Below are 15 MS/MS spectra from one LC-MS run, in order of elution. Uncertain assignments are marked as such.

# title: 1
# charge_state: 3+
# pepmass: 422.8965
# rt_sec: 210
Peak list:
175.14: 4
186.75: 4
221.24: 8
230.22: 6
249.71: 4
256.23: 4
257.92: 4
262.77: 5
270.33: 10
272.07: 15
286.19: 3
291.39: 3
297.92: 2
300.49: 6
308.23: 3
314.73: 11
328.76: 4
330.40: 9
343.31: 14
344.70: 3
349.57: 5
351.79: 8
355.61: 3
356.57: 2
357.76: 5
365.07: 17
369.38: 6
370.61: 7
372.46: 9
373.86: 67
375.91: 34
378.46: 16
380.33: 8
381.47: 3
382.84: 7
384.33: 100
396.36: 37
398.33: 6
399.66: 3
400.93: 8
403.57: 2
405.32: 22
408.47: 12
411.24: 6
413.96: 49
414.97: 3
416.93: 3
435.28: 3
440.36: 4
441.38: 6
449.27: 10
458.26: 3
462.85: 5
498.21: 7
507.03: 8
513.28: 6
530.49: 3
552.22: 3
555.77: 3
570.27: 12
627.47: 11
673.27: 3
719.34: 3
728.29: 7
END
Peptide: (+229.16)-IGAVGQAVS(+79.97)R (30%) / anything else (70%)
Fragment matches: y1 +R = 175.14, y3 +VS(+79.97) = 441.38, y3^2 = 221.24, b4 = 570.27, b5 +G = 627.47, b6^2 +Q = 378.46, b7^2 +A = 413.96, a2 = 372.46, b1 or y3-H3PO4 = 343.31

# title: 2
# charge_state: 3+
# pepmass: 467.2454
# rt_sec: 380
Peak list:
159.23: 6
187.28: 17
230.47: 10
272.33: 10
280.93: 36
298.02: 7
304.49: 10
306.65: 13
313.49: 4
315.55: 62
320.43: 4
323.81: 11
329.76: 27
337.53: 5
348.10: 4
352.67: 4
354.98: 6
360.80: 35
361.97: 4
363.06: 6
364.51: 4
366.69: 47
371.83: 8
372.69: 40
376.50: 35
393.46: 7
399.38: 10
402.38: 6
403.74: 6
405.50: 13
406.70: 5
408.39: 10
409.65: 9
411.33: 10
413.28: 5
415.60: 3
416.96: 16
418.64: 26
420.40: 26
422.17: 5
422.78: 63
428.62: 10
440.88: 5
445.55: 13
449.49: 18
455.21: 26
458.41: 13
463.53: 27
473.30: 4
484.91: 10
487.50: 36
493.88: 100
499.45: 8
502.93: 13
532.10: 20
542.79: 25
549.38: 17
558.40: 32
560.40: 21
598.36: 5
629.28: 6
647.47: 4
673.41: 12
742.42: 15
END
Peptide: (+229.16)-DQS(+79.97)LSPSK(+229.16) (55%) / (+229.16)-DQSLS(+79.97)PSK(+229.16) (15%) / anything else (30%)
The doubt is over which residue is modified.
Fragment matches, taking the likeliest candidate: y1 +K(+229.16) = 376.50, y2 +S = 463.53, y3 +P = 560.40, y3^2 = 280.93, y4 +S = 647.47, b2 +(+229.16)-DQ = 473.30, y6-H3PO4^2 = 415.60, b6-H3PO4^2 = 420.40, y2-H2O or a2 = 445.55

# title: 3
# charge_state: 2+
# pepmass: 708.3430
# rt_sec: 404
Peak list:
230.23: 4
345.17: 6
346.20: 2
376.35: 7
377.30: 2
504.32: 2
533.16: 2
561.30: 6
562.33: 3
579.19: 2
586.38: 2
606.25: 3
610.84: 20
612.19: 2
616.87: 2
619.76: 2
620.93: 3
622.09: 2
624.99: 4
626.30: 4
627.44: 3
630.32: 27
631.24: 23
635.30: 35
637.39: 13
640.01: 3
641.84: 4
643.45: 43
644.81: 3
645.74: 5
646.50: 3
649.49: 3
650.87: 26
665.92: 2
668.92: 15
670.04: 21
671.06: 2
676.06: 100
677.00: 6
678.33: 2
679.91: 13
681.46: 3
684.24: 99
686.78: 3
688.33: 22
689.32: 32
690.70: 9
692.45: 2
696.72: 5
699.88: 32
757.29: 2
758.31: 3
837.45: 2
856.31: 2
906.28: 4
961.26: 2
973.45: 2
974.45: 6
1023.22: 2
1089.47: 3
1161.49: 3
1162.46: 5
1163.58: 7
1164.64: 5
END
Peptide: (+229.16)-DQSQPSAPLED (25%) / anything else (75%)
Fragment matches: y3 +LED = 376.35, y8 = 856.31, b1 +(+229.16)-D = 345.17, b4 +QSQ = 688.33, y3+i = 377.30

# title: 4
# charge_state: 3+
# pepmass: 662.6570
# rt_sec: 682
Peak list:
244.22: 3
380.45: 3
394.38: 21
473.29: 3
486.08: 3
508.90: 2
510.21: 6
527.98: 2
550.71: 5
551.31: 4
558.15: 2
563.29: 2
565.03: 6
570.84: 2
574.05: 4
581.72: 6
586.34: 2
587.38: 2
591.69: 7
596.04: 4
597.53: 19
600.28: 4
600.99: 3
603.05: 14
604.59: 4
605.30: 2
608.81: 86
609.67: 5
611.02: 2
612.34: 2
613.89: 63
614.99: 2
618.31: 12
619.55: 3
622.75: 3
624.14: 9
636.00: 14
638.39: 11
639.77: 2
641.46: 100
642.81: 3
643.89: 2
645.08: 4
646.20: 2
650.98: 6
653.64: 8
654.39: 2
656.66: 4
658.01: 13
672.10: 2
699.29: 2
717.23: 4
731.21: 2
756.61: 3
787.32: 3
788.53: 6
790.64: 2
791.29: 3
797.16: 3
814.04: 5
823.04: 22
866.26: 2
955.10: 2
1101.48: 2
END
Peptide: unassigned

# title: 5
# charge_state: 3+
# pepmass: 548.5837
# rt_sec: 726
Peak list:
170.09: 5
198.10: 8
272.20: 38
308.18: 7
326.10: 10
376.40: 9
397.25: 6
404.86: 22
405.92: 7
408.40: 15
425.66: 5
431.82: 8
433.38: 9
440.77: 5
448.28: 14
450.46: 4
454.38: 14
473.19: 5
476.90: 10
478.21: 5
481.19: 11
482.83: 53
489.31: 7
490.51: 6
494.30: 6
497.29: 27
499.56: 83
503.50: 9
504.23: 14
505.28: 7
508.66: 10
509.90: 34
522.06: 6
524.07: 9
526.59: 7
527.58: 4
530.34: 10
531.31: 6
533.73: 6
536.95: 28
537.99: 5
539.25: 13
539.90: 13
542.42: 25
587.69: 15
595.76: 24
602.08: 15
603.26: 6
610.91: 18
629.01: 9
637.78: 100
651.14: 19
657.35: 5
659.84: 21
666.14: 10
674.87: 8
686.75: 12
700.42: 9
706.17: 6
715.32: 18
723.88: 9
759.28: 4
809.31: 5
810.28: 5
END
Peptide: no reliable match

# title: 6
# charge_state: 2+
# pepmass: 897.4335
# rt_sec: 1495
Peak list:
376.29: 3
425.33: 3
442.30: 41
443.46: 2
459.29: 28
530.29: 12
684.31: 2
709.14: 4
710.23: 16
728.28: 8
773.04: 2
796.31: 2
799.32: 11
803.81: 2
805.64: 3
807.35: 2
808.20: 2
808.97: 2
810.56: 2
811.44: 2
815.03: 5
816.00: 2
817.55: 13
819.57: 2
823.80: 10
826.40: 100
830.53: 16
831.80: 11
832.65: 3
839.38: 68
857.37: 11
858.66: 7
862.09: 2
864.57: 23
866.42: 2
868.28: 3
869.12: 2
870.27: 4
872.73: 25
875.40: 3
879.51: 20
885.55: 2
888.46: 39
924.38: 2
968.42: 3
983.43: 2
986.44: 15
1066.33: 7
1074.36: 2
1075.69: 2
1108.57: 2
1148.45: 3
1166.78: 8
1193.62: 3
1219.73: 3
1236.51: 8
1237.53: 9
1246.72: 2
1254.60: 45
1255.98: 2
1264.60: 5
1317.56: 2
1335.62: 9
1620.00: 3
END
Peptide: (+229.16)-NDAPTPGTSTT(+79.97)PGLR (55%) / (+229.16)-NDAPTPGTS(+79.97)TTPGLR (20%) / (+229.16)-NDAPTPGTST(+79.97)TPGLR (5%) / anything else (20%)
The doubt is over which residue is modified.
Fragment matches, taking the likeliest candidate: y4 = 442.30, y7 +STT(+79.97) = 811.44, y12 = 1264.60, y13 +A = 1335.62, b2 +(+229.16)-ND = 459.29, b3 +A = 530.29, b5 +PT = 728.28, b8 +PGT = 983.43, y4-NH3 = 425.33, y10-H3PO4 = 968.42, y13-H3PO4 = 1237.53, b5-H2O = 710.23, b7-H2O = 864.57, b11-H3PO4 = 1254.60, prec-H2O^2 = 888.46, y4+i = 443.46

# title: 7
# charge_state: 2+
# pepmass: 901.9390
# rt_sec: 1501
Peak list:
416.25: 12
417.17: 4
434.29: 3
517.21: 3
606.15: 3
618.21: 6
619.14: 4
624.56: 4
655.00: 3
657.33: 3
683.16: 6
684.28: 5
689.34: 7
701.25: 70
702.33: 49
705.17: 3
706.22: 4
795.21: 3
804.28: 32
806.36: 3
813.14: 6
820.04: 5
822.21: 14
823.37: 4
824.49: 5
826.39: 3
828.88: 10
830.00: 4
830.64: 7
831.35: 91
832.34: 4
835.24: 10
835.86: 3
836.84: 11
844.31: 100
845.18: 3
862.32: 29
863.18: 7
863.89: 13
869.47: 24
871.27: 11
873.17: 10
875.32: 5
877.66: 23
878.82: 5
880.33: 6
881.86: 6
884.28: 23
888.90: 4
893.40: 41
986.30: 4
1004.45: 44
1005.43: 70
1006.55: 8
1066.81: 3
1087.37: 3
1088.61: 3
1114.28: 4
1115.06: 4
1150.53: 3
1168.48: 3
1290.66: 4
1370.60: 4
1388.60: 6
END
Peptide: (+229.16)-ADTTT(+79.97)PTTSAITASR (55%) / (+229.16)-ADTT(+79.97)TPTTSAITASR (40%)
The doubt is over which residue is modified.
Fragment matches, taking the likeliest candidate: y4 = 434.29, y8 = 806.36, y10 +PT = 1004.45, b2 +(+229.16)-AD = 416.25, b3 +T = 517.21, y13-NH3 = 1370.60, b5-H3PO4 = 701.25, prec-H2O^2 = 893.40

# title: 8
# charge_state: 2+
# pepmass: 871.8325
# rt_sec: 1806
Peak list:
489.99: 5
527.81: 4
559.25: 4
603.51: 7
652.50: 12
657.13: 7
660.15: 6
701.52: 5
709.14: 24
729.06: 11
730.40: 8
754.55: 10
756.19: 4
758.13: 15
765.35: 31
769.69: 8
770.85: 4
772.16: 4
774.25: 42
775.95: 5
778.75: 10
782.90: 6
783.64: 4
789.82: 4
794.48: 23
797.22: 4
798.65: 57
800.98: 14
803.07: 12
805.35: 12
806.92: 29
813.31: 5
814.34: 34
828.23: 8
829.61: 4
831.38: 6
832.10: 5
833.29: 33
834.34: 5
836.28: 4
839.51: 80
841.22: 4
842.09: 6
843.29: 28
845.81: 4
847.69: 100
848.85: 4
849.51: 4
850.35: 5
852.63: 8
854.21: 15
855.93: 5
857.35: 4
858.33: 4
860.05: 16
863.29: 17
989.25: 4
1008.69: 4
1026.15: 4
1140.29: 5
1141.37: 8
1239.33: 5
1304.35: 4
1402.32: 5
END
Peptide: unassigned

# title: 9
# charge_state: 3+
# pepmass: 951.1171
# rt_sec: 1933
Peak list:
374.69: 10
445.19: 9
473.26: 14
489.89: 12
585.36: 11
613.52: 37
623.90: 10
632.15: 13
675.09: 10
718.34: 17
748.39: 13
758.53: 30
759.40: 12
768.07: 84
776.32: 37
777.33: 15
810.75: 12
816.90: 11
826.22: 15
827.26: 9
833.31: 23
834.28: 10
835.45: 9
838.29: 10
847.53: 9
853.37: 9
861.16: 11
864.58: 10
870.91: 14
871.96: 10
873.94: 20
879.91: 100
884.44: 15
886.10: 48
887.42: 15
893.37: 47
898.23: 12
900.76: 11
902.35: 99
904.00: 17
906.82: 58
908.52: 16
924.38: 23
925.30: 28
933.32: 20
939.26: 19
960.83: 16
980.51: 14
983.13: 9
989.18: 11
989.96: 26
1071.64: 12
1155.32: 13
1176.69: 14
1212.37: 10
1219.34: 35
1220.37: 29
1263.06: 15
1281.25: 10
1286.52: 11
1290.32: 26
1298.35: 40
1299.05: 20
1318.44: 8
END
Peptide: (+229.16)-TGGPAYGPSSDVSTAS(+79.97)ETESEK(+229.16)R (40%) / (+229.16)-TGGPAYGPSSDVS(+79.97)TASETESEK(+229.16)R (20%) / (+229.16)-TGGPAYGPSSDVST(+79.97)ASETESEK(+229.16)R (15%) / (+229.16)-TGGPAYGPSSDVSTASET(+79.97)ESEK(+229.16)R (15%)
The doubt is over which residue is modified.
Fragment matches, taking the likeliest candidate: y4 = 748.39, y4^2 = 374.69, y6^2 +TE = 489.89, y12^2 = 816.90, b3 +(+229.16)-TGG = 445.19, b6 +PAY = 776.32, b7 +G = 833.31, b11 = 1219.34, b12 +V = 1318.44, y11-H3PO4^2 = 718.34, y12-H3PO4^2 = 768.07, b22-H3PO4^2 = 1290.32, y19^2 or y20-H3PO4^2 = 1155.32, b6+i = 777.33, b7+i = 834.28, b11+i = 1220.37

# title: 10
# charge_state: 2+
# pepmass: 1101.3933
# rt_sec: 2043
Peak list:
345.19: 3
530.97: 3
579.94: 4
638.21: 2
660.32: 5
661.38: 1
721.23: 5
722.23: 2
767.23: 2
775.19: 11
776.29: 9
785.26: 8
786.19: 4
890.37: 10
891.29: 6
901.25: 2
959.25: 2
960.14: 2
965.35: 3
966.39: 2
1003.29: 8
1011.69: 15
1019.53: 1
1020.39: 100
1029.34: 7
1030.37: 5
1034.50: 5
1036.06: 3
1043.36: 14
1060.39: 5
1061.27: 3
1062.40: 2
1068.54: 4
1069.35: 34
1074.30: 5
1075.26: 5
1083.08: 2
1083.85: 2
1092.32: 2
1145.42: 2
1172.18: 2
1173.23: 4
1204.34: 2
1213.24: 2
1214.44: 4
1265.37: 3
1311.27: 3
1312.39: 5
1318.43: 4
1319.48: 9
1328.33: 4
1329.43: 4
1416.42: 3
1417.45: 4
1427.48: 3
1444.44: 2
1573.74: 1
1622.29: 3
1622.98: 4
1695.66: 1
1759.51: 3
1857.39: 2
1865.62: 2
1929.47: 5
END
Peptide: no reliable match

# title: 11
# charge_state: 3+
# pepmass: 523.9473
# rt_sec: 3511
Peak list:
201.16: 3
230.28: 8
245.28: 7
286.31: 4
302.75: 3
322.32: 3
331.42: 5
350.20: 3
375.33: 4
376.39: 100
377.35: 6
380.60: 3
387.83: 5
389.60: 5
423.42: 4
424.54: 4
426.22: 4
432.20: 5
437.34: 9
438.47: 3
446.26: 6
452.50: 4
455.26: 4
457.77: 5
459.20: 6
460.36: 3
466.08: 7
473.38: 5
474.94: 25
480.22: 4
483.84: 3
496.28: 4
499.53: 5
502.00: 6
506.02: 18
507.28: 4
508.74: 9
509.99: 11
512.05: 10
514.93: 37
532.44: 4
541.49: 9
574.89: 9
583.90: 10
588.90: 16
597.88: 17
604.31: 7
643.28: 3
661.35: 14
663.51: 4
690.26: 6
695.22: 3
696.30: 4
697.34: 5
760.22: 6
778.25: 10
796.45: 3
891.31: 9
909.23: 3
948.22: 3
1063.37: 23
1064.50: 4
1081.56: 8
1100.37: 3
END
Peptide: (+229.16)-Y(+79.97)EPPLGDIK(+229.16) (85%) / anything else (15%)
Mods: a TMT 6/10/11-plex tag on the N-terminus, phosphorylation on Y1 and a TMT 6/10/11-plex tag on K9
Calculated monoisotopic mass: 1568.8257 Da
Precursor mass error: -3.6 ppm
Matched intensity: 44%
Fragment matches: y1 +K(+229.16) = 376.39, y3 +DI = 604.31, y4 +G = 661.35, y4^2 = 331.42, y5^2 +L = 387.83, b1 +(+229.16)-Y(+79.97) = 473.38, b4 +EPP = 796.45, b5^2 +L = 455.26, b6^2 +G = 483.84, b7 +D = 1081.56, b7^2 = 541.49, b8^2 +I = 597.88, b4-H2O = 778.25, b6-H2O^2 = 474.94, b8-H2O^2 = 588.90, y1+i = 377.35

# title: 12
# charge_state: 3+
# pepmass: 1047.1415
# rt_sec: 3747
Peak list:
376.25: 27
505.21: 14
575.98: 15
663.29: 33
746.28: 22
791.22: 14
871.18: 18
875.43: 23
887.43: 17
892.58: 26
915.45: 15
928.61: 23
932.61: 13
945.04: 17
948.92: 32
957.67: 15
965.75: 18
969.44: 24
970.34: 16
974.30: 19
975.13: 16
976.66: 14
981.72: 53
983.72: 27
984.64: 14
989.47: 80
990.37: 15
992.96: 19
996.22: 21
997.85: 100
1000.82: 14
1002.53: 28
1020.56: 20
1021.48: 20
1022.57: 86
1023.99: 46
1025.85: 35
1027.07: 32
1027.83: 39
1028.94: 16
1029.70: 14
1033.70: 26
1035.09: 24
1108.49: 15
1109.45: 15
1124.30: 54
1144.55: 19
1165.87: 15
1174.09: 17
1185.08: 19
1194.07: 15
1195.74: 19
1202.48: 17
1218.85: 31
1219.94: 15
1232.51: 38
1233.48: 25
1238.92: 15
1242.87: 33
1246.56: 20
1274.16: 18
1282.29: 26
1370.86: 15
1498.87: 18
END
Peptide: none found

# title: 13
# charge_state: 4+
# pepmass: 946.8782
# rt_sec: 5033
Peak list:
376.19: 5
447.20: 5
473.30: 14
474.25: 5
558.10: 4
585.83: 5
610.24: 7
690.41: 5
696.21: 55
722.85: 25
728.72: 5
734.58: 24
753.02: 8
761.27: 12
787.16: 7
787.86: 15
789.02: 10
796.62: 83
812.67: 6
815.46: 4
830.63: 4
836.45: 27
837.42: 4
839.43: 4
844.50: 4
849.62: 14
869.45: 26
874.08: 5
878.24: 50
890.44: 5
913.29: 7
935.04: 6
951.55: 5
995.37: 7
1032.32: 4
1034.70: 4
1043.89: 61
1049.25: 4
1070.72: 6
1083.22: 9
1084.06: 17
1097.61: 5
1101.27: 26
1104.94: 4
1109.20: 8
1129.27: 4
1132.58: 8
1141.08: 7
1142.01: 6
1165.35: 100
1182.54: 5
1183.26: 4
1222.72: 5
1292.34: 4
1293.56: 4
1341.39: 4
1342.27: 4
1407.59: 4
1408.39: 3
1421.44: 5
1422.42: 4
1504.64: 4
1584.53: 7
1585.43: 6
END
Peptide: (+42.01)-S(+79.97)YPADDYESEAAYDPYAYPSDYDMHTGDPK(+229.16) (45%) / (+42.01)-SYPADDYES(+79.97)EAAYDPYAYPSDYDMHTGDPK(+229.16) (25%) / (+42.01)-SYPADDY(+79.97)ESEAAYDPYAYPSDYDMHTGDPK(+229.16) (10%) / (+42.01)-SYPADDYESEAAY(+79.97)DPYAYPSDYDMHTGDPK(+229.16) (10%)
The doubt is over which residue is modified.
Fragment matches, taking the likeliest candidate: y1 +K(+229.16) = 376.19, y2 +P = 473.30, y10 = 1407.59, y12^2 +PS = 796.62, y13^2 +Y = 878.24, y16^3 +PYA = 696.21, y17^2 +D = 1101.27, y17^3 = 734.58, y18^2 +Y = 1182.54, b12 = 1421.44, b13 +Y = 1584.53, b5-H3PO4 = 558.10, b15-H3PO4^2 = 849.62, b7-H3PO4 or y20^3 = 836.45, y16^2 or y25^3 = 1043.89, y2+i = 474.25, b12+i = 1422.42, b13+i = 1585.43

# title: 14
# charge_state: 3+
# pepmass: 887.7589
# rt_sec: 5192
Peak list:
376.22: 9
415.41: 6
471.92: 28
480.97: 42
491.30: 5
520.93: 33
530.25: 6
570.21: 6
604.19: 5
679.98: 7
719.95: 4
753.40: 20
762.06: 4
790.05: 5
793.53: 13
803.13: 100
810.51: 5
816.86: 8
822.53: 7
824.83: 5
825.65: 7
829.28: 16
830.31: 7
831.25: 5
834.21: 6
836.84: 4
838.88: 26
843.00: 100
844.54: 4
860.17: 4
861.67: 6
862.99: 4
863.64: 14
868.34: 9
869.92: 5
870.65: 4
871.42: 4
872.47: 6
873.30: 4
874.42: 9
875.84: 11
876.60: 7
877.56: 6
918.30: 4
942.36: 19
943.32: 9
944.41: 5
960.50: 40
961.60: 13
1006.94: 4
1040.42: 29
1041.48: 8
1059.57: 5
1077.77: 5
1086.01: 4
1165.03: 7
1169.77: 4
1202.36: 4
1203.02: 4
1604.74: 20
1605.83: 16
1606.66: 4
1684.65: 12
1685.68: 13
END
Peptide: unknown

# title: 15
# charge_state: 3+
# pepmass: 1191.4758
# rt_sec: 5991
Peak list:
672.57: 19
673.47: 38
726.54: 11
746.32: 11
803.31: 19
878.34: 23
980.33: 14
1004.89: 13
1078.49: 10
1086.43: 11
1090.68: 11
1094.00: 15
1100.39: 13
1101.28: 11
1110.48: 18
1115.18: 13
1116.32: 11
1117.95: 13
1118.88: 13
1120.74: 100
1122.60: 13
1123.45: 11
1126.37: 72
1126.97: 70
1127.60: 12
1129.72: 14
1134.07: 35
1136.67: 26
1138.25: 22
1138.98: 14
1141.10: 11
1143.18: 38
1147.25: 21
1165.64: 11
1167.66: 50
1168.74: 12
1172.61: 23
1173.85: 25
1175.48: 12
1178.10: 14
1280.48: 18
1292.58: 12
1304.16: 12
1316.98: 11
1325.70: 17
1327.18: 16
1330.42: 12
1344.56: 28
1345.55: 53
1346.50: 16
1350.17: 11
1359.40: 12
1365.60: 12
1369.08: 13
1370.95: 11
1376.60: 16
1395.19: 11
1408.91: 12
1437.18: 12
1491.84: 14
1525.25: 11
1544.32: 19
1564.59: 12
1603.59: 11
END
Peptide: (+229.16)-GNIETS(+79.97)SEDEDDT(+79.97)ADLFPEESGFEHAWR (25%) / (+229.16)-GNIET(+79.97)SSEDEDDT(+79.97)ADLFPEESGFEHAWR (20%) / (+229.16)-GNIETSS(+79.97)EDEDDT(+79.97)ADLFPEESGFEHAWR (15%) / (+229.16)-GNIET(+79.97)SS(+79.97)EDEDDTADLFPEESGFEHAWR (10%) / anything else (30%)
The doubt is over which residue is modified.
Fragment matches, taking the likeliest candidate: y11 = 1344.56, y12 +F = 1491.84, b17^2 = 1115.18, b20^2 +PEE = 1292.58, b8-NH3 = 1110.48, b14-H3PO4^2 = 878.34, b21-H2O^2 = 1327.18

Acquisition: The sample was taken from Homo sapiens. Sample conditions: strain: HEK293T; material: cells; extract: phosphopeptide enrichment (Fe-NTA); fraction: 3. Enzyme: trypsin. Instrument: Orbitrap Fusion Lumos, CID. Fragments were measured at unit resolution, so match them within 0.5 m/z.